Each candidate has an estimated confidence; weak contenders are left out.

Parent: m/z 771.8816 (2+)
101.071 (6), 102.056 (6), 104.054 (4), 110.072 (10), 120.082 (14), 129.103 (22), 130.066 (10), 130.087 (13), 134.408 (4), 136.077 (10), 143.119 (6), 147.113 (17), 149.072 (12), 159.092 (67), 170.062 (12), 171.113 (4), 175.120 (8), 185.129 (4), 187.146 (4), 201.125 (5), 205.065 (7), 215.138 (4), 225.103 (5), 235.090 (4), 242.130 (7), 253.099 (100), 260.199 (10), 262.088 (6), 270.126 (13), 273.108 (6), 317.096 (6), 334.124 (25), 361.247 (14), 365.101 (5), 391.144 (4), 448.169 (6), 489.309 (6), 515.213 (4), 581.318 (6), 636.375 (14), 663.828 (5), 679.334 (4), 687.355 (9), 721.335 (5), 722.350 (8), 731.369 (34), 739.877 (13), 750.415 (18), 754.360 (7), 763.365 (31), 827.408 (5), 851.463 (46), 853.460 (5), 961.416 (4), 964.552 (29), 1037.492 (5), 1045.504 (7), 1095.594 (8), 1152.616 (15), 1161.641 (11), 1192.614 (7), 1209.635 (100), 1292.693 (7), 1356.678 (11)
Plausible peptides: {"WM[Oxidation]GGMLTNFQTIK": 0.99}
Elemental formula: C69H107N17O19S2; Calculated mass: 1541.7371 Da; Intensity explained: 61%; Backbone bonds with an ion: 12 of 12; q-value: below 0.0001; From protein: Small ribosomal subunit protein uS2 (rpsB, A0A4P6HGZ6); Protein positions: 96-108; Observed mass: 1541.749 Da; Residues whose order the peaks leave open: none
Peak assignments:
- y1, 147.113
- y2, 260.199
- y3, 361.247
- y4, 489.309
- y5, 636.375
- y6, 750.415
- y7, 851.463
- y8, 964.552
- y9, 1095.594
- y10, 1152.616
- y11, 1209.635
- y12, 1356.678
- b2, 334.124
- b3, 391.144
- b4, 448.169
- y1-H2O, 129.103
- y1-NH3, 130.087
- y11-NH3, 1192.614
- b2-CH4SO, 270.126
- b5-CH4SO, 515.213
- parent-CH4SO++, 739.877
- parent-NH3++, 763.365
- internal LT-CO, 187.146
- internal M[Oxidation]G, 205.065
- internal LT, 215.138
- internal M[Oxidation]GG, 262.088
- imm(Q), 101.071
- imm(M), 104.054
- imm(F), 120.082
- imm(W), 159.092

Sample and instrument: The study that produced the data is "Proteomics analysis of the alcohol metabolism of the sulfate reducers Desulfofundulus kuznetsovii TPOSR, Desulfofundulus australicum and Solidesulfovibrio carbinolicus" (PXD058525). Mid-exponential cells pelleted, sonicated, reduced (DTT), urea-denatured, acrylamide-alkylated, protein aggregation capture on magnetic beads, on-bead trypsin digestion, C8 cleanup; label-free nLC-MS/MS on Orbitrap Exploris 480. Protein digestion was performed with trypsin. Which instrument and fragmentation? Orbitrap Exploris 480 and HCD.